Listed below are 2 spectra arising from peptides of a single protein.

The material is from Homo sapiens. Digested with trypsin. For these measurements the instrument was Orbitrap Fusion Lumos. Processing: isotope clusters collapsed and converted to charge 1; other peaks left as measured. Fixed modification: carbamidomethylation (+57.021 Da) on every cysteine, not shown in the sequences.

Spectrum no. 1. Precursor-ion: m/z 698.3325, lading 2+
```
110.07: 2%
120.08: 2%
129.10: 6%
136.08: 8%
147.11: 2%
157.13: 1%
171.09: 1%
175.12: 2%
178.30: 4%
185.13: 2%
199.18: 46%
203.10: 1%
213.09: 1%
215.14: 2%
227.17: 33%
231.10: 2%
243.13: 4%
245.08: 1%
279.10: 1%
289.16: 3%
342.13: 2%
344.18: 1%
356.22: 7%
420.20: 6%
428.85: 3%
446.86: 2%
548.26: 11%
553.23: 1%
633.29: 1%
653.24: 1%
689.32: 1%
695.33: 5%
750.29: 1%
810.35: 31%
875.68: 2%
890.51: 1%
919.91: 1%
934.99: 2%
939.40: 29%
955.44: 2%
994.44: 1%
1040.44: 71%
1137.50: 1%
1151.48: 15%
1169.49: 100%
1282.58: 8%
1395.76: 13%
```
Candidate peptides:
#1 LLETES[+27.9949]FQMNR | 0.90
Fragment matches:
mz,ion
175.12,y1+
289.16,y2+
420.20,y3+
548.26,y4+
695.33,y5+
810.35,y6+
939.40,y7+
1040.44,y8+
1169.49,y9+
1282.58,y10+
227.17,b2+
356.22,b3+
1151.48,y9-H2O+
199.18,a2+
689.32,parent-H2O++
203.10,ET-CO internal
213.09,ET-H2O internal
215.14,LE-CO internal
231.10,ET internal
243.13,LE internal
245.08,ES[+27.9949] internal
120.08,imm F

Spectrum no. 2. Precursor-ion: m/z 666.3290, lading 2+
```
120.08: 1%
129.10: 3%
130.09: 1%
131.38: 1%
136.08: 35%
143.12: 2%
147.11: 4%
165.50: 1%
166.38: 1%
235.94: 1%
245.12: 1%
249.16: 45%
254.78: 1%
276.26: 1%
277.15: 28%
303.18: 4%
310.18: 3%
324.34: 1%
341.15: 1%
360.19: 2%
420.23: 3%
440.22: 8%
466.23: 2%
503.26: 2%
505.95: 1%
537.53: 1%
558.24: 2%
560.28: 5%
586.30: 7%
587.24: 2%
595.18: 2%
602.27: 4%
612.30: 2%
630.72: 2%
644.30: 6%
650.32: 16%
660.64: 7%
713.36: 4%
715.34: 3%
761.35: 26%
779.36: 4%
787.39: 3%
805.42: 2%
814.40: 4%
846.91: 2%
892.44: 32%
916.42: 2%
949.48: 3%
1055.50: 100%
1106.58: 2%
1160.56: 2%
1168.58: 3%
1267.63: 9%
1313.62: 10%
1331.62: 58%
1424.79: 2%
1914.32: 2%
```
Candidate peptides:
#1 YLYLT[+27.9949]PQDYK | 0.90
Fragment matches:
mz,ion
147.11,y1+
310.18,y2+
650.32,y5+
779.36,y6+
892.44,y7+
1055.50,y8+
1168.58,y9+
277.15,b2+
440.22,b3+
129.10,y1-H2O+
130.09,y1-NH3+
761.35,y6-H2O+
249.16,a2+
341.15,PQD internal
136.08,imm Y

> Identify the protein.
Acetyl-CoA carboxylase 1 (ACACA, Q13085).